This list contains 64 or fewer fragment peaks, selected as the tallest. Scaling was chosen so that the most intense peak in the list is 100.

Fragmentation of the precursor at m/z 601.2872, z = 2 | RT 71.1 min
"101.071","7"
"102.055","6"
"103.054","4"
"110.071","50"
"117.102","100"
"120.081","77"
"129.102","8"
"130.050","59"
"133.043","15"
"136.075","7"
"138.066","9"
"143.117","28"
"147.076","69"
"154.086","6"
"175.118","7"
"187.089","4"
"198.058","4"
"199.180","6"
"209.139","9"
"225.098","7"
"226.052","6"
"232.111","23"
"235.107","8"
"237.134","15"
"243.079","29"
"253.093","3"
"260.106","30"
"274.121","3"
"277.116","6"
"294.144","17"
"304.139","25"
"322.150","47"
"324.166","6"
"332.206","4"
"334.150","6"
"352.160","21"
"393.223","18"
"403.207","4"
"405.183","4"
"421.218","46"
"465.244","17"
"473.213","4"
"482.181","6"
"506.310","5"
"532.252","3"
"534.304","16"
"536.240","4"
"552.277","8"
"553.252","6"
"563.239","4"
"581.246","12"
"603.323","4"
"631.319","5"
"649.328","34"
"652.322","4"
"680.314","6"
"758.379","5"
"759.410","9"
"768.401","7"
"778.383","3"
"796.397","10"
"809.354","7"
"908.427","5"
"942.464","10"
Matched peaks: 147.076 = y1, 294.144 = y2, 758.379 = y6, 942.464 = y8, 260.106 = b2, 581.246 = b5, 680.314 = b6, 908.427 = b8, 130.050 = y1-NH3, 277.116 = y2-NH3, 563.239 = b5-H2O, 232.111 = a2, 553.252 = a5, 652.322 = a6, 304.139 = PSH-H2O internal, 322.150 = PSH internal, 324.166 = SHV internal, 421.218 = PSHV internal, 465.244 = HVLD internal, 482.181 = C[+57.0215]PSH internal, 534.304 = PSHVL internal, 649.328 = PSHVLD internal, 101.071 = Q immonium, 110.071 = H immonium, 120.081 = F immonium, 133.043 = C(cam) immonium
Peptide call: VC[+57.0215]PSHVLDFQ
Estimated confidence: very strong
Mods: carbamidomethylation on C2
Mass error: +0.1 ppm
Matched intensity: 60%
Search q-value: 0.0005
Termini: one end was not made by the enzyme
Stretches of unproven order: V1-C2, P3-S4, L7-D8

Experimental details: Sample: Arabidopsis thaliana. Protein cleavage by trypsin. Mass spectrometer: Q Exactive Plus. Fragmentation method: HCD.